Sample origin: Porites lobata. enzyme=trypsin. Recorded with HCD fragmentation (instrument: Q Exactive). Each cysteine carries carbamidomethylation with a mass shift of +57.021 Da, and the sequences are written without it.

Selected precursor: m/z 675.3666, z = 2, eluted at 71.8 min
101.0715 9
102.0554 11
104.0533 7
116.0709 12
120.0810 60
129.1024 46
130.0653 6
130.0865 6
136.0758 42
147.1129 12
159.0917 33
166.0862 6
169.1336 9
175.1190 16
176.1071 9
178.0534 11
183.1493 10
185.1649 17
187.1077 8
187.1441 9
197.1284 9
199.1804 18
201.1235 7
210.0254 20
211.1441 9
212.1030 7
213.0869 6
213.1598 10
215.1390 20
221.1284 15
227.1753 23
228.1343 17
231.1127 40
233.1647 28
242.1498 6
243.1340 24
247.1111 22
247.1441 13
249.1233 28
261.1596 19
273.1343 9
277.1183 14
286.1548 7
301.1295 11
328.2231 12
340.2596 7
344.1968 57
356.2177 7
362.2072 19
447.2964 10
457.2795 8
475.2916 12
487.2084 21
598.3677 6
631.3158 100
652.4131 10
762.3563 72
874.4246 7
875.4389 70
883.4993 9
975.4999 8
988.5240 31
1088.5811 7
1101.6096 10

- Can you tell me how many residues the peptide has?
  The peptide is 12 residues long.

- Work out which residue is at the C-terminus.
  Arginine, i.e. R.

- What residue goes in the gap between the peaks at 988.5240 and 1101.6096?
  The difference is 113.0856, which corresponds to leucine or isoleucine (L/I), residue mass 113.0841.

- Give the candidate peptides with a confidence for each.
  FTLLLMPNGTSR [firm]

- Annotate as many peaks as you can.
  175.1190  y1
631.3158  y6
762.3563  y7
875.4389  y8
988.5240  y9
1101.6096  y10
249.1233  b2
362.2072  b3
475.2916  b4
1088.5811  b10
231.1127  b2-H2O
344.1968  b3-H2O
457.2795  b4-H2O
221.1284  a2
447.2964  a4
187.1441  int. TL-CO
197.1284  int. TL-H2O
199.1804  int. LL-CO
212.1030  int. PN
215.1390  int. TL
227.1753  int. LL
328.2231  int. TLL
340.2596  int. LLL
104.0533  imm(M)
120.0810  imm(F)

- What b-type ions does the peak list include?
  b2, b3, b4 and b10.

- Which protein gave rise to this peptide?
  Peptidase M24 domain-containing protein (PLOB_00022134, A0ABN8NMC5), residues 324 to 335.

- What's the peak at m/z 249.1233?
  The peak at m/z 249.1233 belongs to b2, i.e. the first 2 residues (FT), charge 1+.

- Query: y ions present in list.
  y1, y6, y7, y8, y9 and y10.